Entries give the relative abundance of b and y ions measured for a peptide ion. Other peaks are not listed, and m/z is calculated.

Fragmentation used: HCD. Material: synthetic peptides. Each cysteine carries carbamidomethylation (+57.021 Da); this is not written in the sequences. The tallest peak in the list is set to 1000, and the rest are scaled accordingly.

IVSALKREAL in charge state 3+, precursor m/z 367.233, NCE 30
  132.102[200] y1
  203.139[30] y2
  213.160[50] b2
  300.192[20] b3
  308.692[90] y5++
  365.235[260] y6++
  371.229[10] b4
  400.753[260] y7++
  444.269[1000] y8++
  484.798[60] b9++
  488.283[190] y4
  493.803[370] y9++
  616.378[430] y5
  729.462[360] y6
  800.499[200] y7
  887.531[210] y8

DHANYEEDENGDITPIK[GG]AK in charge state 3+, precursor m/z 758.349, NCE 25
  147.113[30] y1
  218.150[70] y2
  253.093[100] b2
  324.130[60] b3
  335.716[210] y5++
  386.240[110] y6++
  438.173[70] b4
  442.782[20] y7++
  460.288[120] y3
  487.678[20] b8++
  528.806[20] y9++
  552.199[20] b9++
  573.372[50] y4
  585.828[40] y10++
  601.237[140] b5
  609.221[20] b10++
  637.731[100] b11++
  650.349[20] y11++
  670.425[1000] y5
  695.245[150] b12++
  730.279[190] b6
  751.787[20] b13++
  771.472[730] y6
  802.311[140] b14++
  850.837[10] b15++
  859.322[190] b7
  884.556[210] y7
  974.349[190] b8
  999.583[90] y8
  1010.977[30] y17++
  1056.605[150] y9
  1103.391[210] b9
  1170.648[60] y10
  1217.434[60] b10
  1274.456[40] b11
  1389.483[280] b12
  1502.567[40] b13
  1603.614[30] b14

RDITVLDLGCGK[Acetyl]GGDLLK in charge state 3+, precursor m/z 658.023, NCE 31
  147.113[120] y1
  187.144[10] y3++
  260.197[70] y2
  272.135[10] b2
  349.713[40] b6++
  373.281[50] y3
  385.219[20] b3
  407.227[20] b7++
  415.243[20] y8++
  463.769[20] b8++
  486.267[110] b4
  495.258[100] y9++
  523.769[20] y10++
  545.329[70] y5
  580.311[20] y11++
  585.336[380] b5
  602.351[440] y6
  698.420[160] b6
  772.456[90] y7
  813.446[1000] b7
  829.478[390] y8
  926.531[140] b8
  983.552[240] b9
  989.508[200] y9
  1046.530[360] y10
  1143.583[40] b10
  1159.614[40] y11
  1274.641[20] y12

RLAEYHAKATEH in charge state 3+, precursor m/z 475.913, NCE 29
  156.077[1000] y1
  328.672[105] y6++
  385.701[684] b6++
  397.201[158] y7++
  421.219[211] b7++
  457.204[211] y4
  478.733[316] y8++
  485.267[211] b8++
  520.785[158] b9++
  571.309[105] b10++
  585.299[316] y5
  633.336[631] b5
  635.831[579] b11++
  656.336[368] y6
  770.394[158] b6
  841.432[105] b7

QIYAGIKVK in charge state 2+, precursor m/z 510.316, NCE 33
  147.113[410] y1
  242.150[220] b2
  246.181[270] y2
  308.213[70] y6++
  374.276[350] y3
  389.745[190] y7++
  405.213[190] b3
  437.263[10] b8++
  446.287[20] y8++
  487.360[80] y4
  544.382[710] y5
  615.419[760] y6
  646.356[280] b6
  778.482[1000] y7
  873.519[20] b8
  891.566[90] y8

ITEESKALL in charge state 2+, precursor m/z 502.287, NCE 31
  132.102[620] y1
  215.139[950] b2
  245.186[120] y2
  380.198[60] b7++
  436.740[60] b8++
  444.318[300] y4
  445.745[140] y8++
  473.224[80] b4
  531.350[600] y5
  660.393[660] y6
  688.351[70] b6
  759.388[960] b7
  789.435[1000] y7
  872.472[270] b8
  890.483[950] y8

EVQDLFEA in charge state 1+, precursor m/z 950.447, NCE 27
  219.098[81] y2
  229.118[233] b2
  357.177[663] b3
  472.204[1000] b4
  585.288[977] b5
  732.356[407] b6
  861.399[163] b7

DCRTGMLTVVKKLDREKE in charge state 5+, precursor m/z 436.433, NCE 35
  148.060[550] y1
  216.587[100] b3++
  267.110[30] b4++
  276.065[70] b2
  276.155[120] y2
  281.153[60] y4++
  295.621[40] b5++
  361.141[20] b6++
  382.228[80] y9+++
  395.209[90] y6++
  415.250[230] y10+++
  421.218[20] b11+++
  432.166[140] b3
  448.933[680] y11+++
  459.256[380] y7++
  468.207[30] b8++
  486.628[430] y12+++
  523.304[800] y8++
  530.308[50] y13+++
  561.299[160] y4
  572.838[930] y9++
  590.235[290] b5
  622.372[630] y10++
  672.896[1000] y11++
  676.326[170] y5
  721.276[150] b6
  729.438[300] y12++
  789.410[350] y6
  823.469[20] y14++
  834.360[30] b7
  917.505[330] y7
  1045.600[130] y8
  1144.668[50] y9

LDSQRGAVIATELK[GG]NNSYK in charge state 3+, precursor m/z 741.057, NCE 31
  147.113[160] y1
  229.118[70] b2
  310.176[80] y2
  364.688[80] b7++
  397.208[130] y3
  414.222[170] b8++
  470.764[60] b9++
  490.762[130] y7++
  506.283[40] b10++
  511.251[110] y4
  556.807[70] b11++
  600.310[60] b5
  605.807[140] y9++
  621.328[50] b12++
  625.294[280] y5
  641.325[80] y10++
  728.369[200] b7
  798.939[40] b14++
  827.437[1000] b8
  867.432[450] y6
  940.521[380] b9
  980.516[350] y7
  997.027[60] y17++
  1011.558[280] b10
  1054.540[60] y18++
  1109.559[170] y8
  1112.606[90] b11
  1210.606[200] y9
  1241.648[190] b12
  1281.643[140] y10

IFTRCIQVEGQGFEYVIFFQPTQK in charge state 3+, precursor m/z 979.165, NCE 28
  147.113[75] y1
  261.160[90] b2
  275.171[60] y2
  376.219[90] y3
  460.245[60] b7++
  473.272[1000] y4
  601.330[90] y5
  678.339[75] b5
  695.351[269] b12++
  748.399[418] y6
  768.885[119] b13++
  791.423[209] b6
  833.406[194] b14++
  895.467[716] y7
  914.938[149] b15++
  919.482[343] b7
  964.472[60] b16++
  1008.551[702] y8
  1018.550[358] b8
  1107.620[299] y9
  1147.593[418] b9
  1204.614[75] b10
  1270.683[224] y10
  1332.673[209] b11
  1399.726[119] y11
  1603.816[60] y13

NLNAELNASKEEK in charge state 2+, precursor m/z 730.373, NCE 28
  147.113[160] y1
  228.134[950] b2
  276.155[260] y2
  342.177[330] b3
  405.198[150] y3
  413.214[310] b4
  524.269[60] y9++
  533.293[110] y4
  542.257[230] b5
  559.788[90] y10++
  616.810[1000] y11++
  620.325[250] y5
  655.341[100] b6
  657.320[30] b12++
  673.352[410] y12++
  691.362[240] y6
  769.384[30] b7
  805.405[590] y7
  840.421[70] b8
  918.489[700] y8
  1047.532[640] y9
  1118.569[610] y10
  1184.591[160] b11
  1232.612[940] y11
  1313.633[110] b12

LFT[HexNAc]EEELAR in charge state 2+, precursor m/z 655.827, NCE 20
  175.119[100] y1
  246.156[140] y2
  261.160[1000] b2
  359.240[70] y3
  488.283[140] y4
  565.287[40] b3
  617.325[170] y5
  746.368[350] y6
  1050.495[320] y7

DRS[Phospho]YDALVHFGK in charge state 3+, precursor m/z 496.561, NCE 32
  147.113[210] y1
  204.134[180] y2
  244.634[290] y4++
  272.135[100] b2
  294.169[200] y5++
  350.711[100] y6++
  351.203[770] y3
  359.116[100] b5++
  386.229[100] y7++
  394.634[30] b6++
  439.134[60] b3
  488.262[1000] y4
  569.240[50] b9++
  587.330[800] y5
  602.197[70] b4
  700.414[300] y6
  717.224[810] b5
  771.451[110] y7
  788.261[890] b6
  886.478[40] y8
  901.345[360] b7
  1000.414[190] b8

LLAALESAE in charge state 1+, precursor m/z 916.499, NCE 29
  148.060[100] y1
  219.098[50] y2
  227.175[210] b2
  298.213[540] b3
  306.130[110] y3
  369.250[1000] b4
  435.172[50] y4
  482.334[310] b5
  548.256[130] y5
  611.376[220] b6
  619.293[60] y6
  690.330[50] y7
  698.408[150] b7
  769.445[110] b8